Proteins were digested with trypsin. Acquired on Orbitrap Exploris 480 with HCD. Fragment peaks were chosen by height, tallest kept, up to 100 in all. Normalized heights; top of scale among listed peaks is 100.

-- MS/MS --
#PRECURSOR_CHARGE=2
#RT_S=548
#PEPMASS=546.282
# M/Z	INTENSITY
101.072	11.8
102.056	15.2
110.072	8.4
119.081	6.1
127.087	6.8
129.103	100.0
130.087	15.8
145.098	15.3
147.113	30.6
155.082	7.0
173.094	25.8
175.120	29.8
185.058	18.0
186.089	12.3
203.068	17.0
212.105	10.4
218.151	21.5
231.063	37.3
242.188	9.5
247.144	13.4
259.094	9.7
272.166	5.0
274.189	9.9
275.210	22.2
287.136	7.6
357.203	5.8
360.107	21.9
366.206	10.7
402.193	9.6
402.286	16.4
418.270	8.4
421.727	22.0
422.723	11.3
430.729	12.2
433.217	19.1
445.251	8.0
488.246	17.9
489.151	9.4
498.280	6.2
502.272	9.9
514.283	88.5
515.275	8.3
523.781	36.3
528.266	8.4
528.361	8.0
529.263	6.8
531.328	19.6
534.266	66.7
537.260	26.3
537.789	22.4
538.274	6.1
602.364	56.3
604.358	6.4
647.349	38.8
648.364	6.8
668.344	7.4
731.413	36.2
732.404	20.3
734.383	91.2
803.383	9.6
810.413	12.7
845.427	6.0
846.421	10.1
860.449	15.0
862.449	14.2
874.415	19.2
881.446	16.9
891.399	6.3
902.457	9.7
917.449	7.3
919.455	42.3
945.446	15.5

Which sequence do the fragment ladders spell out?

Neutral mass 1090.549 Da (precursor m/z 546.282, 2+).

y ladder, starting at 19.018 for water plus a proton, read from the C-terminus:
y1 175.120: +156.102 = R
y 433.217: +258.097 = maybe E + E
y 534.266: +101.049 = T
y 647.349: +113.083 = L/I
y 734.383: +87.034 = S
y 862.449: +128.066 = Q
y 919.455: +57.006 = G
End of the y ladder to MH+: 172.10 = a gap (could be A + T, in either order)

Reading the b ions from the N-terminus, with a proton (1.007) as the start:
b2 173.094: +172.087 = a gap (could be A + T, in either order)
b 803.383: +630.289 = a gap that this step does not resolve
Interval from the last b ion to the full peptide (MH+ less H2O): 270.16 = a gap (could be N + R, in either order)

The complement of y 433.217 lies 144.04 from b 803.383: a gap (could be G + S, in either order)
The complement of y 175.120 lies 114.06 from b 803.383: N

Sequence with mass gaps: <172.087>GQSLT<144.04>NR. Leu and Ile weigh the same, so both are written L.

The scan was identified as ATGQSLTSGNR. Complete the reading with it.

- AT: calculated 172.085, observed 172.087
- SG: calculated 144.053, observed 144.04
The whole peptide comes to 1090.537 Da, against 1090.549 measured.

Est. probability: 99%
Peak identities: Q immonium (101.072); a2 (145.098); b2-H2O (155.082); b2 (173.094); y1 (175.120); b3-H2O (212.105); internal TGQ (287.136); y8-H2O^2+ (422.723); y4 (433.217); y5 (534.266); p-H2O^2+ (537.260); y6 (647.349); y7 (734.383); b9 (803.383); y8-NH3 (845.427); y8 (862.449); b10 (917.449); y9 (919.455)